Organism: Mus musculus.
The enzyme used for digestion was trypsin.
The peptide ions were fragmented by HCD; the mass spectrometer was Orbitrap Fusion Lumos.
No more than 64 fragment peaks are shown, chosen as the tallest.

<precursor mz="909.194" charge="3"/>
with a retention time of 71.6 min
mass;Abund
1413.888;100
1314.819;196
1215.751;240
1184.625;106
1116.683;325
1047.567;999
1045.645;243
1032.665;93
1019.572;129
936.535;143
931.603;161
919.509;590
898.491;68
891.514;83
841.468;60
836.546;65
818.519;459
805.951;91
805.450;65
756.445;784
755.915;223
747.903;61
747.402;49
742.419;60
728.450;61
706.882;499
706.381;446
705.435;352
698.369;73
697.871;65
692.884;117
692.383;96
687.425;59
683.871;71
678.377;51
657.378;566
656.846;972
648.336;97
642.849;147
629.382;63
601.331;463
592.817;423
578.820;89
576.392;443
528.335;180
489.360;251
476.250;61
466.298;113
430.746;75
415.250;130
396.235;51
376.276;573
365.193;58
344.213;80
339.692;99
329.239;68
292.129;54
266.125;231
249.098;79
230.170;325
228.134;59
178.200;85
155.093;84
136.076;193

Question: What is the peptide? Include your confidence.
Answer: {"(tmt)-NALEVYQHQVVVANILESIK(tmt)": 0.99}

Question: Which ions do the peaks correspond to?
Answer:
y1 376.276
y2 489.360
y3 576.392
y4 705.435
y5 818.519
y6 931.603
y7 1045.645
y8 1116.683
y9 1215.751
y10 1314.819
y11 1413.888
b1 344.213
b2 415.250
b3 528.335
b4 657.378
b5 756.445
b6 919.509
b7 1047.567
b8 1184.625
b8²⁺ 592.817
b9²⁺ 656.846
b10²⁺ 706.381
b11²⁺ 755.915
b12²⁺ 805.450
y4-H2O 687.425
b9-NH3²⁺ 648.336
b10-NH3²⁺ 697.871
b11-NH3²⁺ 747.402
a4 629.382
a5 728.450
a6 891.514
a7 1019.572
internal QV 228.134
internal QH 266.125
internal YQ 292.129
internal HQV 365.193
Imm-Y 136.076
cleaved tag 230.170
b10-NH3²⁺+i 698.369
b10²⁺+i 706.882
b11-NH3²⁺+i 747.903
b12²⁺+i 805.951

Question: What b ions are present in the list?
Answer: b1, b2, b3, b4, b5, b6, b7, b8, b9, b10, b11 and b12.

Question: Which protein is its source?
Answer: Phosphopantothenate--cysteine ligase (Ppcs, Q8VDG5), residues 245 to 264.